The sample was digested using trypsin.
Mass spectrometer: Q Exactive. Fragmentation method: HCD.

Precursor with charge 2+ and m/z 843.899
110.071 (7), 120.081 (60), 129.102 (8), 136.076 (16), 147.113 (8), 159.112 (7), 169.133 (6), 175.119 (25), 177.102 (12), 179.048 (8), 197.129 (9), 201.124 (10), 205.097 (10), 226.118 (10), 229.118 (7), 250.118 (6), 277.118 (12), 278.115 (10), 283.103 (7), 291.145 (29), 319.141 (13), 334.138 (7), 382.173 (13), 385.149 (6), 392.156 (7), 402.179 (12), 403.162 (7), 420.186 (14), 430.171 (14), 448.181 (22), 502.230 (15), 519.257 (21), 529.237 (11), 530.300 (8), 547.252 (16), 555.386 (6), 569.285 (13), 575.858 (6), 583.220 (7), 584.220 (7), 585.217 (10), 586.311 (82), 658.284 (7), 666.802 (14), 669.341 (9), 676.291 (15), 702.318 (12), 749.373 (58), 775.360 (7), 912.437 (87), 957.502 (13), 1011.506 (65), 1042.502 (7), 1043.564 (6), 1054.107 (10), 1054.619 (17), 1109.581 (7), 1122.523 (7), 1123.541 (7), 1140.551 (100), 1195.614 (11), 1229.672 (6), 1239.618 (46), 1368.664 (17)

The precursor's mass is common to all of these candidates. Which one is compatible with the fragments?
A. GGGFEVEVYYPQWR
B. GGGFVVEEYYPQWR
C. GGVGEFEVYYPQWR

A

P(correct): 0.99
Ions assigned: 120.081 imm F | 136.076 imm Y | 175.119 y1+ | 177.102 internal GF-CO | 201.124 internal EV-CO | 205.097 internal GF | 226.118 internal PQ | 229.118 internal EV | 277.118 internal FE | 291.145 a4+ | 319.141 b4+ | 334.138 internal GFE | 420.186 a5+ | 430.171 b5-H2O+ | 448.181 b5+ | 519.257 a6+ | 529.237 b6-H2O+ | 547.252 b6+ | 569.285 y4-NH3+ | 586.311 y4+ | 658.284 b7-H2O+ | 676.291 b7+ | 749.373 y5+ | 775.360 b8+ | 912.437 y6+ | 1011.506 y7+ | 1140.551 y8+ | 1239.618 y9+ | 1368.664 y10+